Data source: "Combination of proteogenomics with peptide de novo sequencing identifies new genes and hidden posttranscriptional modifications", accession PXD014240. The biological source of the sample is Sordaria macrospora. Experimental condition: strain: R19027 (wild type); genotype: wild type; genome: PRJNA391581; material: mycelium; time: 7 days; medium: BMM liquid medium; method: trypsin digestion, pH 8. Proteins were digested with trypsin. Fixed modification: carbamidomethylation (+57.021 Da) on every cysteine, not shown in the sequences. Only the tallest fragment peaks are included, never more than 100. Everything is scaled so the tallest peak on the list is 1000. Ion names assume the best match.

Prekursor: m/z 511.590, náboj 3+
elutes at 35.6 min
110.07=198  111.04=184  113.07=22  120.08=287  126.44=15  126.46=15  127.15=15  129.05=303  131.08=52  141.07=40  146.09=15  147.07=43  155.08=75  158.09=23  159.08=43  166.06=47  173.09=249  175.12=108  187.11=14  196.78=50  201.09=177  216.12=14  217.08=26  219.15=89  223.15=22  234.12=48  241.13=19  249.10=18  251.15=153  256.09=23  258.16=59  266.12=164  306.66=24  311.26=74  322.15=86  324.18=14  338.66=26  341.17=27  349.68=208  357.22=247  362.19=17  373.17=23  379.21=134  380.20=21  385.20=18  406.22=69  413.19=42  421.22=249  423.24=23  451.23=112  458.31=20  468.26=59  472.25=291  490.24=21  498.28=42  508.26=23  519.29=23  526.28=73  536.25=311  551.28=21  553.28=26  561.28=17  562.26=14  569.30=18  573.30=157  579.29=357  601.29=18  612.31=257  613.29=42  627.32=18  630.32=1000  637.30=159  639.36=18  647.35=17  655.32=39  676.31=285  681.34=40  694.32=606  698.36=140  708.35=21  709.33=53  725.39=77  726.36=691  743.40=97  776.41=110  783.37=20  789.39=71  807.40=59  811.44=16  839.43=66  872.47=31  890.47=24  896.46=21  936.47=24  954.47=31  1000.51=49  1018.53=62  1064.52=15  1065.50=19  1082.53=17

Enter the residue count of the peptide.
13 residues long.

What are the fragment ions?
175.12: y1 +R; 322.15: y2 +M[+15.9949]; 421.22: y3 +V; 536.25: y4 +D; 637.30: y5 +T; 694.32: y6 +G; 807.40: y7 +L; 954.47: y8 +F; 1082.53: y9 +Q; 201.09: b2 +AE; 451.23: b4 +IH; 579.29: b5 +Q; 726.36: b6 +F; 839.43: b7 +L; 896.46: b8 +G; 158.09: y1-NH3; 258.16: y2-CH4SO; 357.22: y3-CH4SO; 472.25: y4-CH4SO; 573.30: y5-CH4SO; 630.32: y6-CH4SO; 676.31: y6-H2O; 338.66: y6-H2O^2+; 743.40: y7-CH4SO; 789.39: y7-H2O; 890.47: y8-CH4SO; 1018.53: y9-CH4SO; 1064.52: y9-H2O; 1065.50: y9-NH3; 601.29: y10-H2O^2+; 561.28: b5-H2O; 562.26: b5-NH3; 709.33: b6-NH3; 173.09: a2; 423.24: a4; 811.44: a7; 131.08: int GT-CO; 141.07: int GT-H2O; 159.08: int GT; 217.08: int TD; 223.15: int IH-CO; 251.15: int IH; 266.12: int HQ; 373.17: int GTDV; 379.21: int IHQ; 380.20: int EIH; 413.19: int HQF; 526.28: int IHQF; 110.07: immonium H; 120.08: immonium F

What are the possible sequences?
1. AEIHQFLGTDVM[+15.9949]R, 99%